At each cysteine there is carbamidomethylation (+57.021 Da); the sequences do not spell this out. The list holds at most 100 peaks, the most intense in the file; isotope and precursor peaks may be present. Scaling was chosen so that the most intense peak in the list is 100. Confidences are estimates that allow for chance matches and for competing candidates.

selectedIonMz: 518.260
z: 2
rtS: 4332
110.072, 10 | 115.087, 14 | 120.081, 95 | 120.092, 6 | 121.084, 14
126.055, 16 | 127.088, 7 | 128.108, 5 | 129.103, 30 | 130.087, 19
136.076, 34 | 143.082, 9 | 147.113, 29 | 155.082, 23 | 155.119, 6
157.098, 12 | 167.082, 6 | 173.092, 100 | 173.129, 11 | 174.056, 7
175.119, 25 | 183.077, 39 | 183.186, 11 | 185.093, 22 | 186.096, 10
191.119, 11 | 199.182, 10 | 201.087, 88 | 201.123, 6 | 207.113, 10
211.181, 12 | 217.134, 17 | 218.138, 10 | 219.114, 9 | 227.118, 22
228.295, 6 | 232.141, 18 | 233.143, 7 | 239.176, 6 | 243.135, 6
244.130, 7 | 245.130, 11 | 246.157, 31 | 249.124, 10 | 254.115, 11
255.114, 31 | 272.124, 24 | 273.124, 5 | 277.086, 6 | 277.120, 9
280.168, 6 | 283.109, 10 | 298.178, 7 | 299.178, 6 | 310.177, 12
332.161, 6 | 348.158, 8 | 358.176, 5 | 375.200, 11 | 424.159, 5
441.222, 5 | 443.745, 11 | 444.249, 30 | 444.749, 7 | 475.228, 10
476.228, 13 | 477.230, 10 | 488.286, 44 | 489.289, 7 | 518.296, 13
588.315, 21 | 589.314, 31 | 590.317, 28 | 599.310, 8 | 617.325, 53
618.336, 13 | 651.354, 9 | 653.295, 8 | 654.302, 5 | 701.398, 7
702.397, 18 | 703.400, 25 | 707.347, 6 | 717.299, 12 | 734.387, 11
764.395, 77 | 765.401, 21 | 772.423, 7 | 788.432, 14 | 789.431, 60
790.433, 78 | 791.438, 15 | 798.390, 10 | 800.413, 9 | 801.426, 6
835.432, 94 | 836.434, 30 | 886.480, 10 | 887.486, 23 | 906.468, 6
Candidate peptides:
#1 (ac)-SAAFELEAR, probability 0.85
Monoisotopic mass: 1034.5033 Da
Matched intensity: 46%
Bond coverage: 8 of 8
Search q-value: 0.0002
Stretches of unproven order: none
Annotated peaks:
| m/z | ion |
|---|---|
| 175.119 | y1 |
| 246.157 | y2 |
| 375.200 | y3 |
| 488.286 | y4 |
| 617.325 | y5 |
| 764.395 | y6 |
| 835.432 | y7 |
| 906.468 | y8 |
| 201.087 | b2 |
| 272.124 | b3 |
| 358.176 | y3-NH3 |
| 599.310 | y5-H2O |
| 183.077 | b2-H2O |
| 254.115 | b3-H2O |
| 173.092 | a2 |
| 244.130 | a3 |
| 115.087 | int(AA-CO) |
| 143.082 | int(AA) |
| 191.119 | int(AF-CO) |
| 219.114 | int(AF) |
| 243.135 | int(EL) |
| 249.124 | int(FE-CO) |
| 277.120 | int(FE) |
| 348.158 | int(AFE) |
| 120.081 | imm. F |
| 121.084 | imm. F M+1 |
| 489.289 | y4 M+1 |
| 765.401 | y6 M+1 |
| 836.434 | y7 M+1 |

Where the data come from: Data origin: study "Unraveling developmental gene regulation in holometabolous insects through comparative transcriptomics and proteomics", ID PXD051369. Origin (species): Bombyx mori. Recorded for this sample: material: whole animal; time: pupa, day 3 post-pupation; stage: pupa. Digested with trypsin. Fragmentation by HCD; spectra measured on Orbitrap Exploris 480.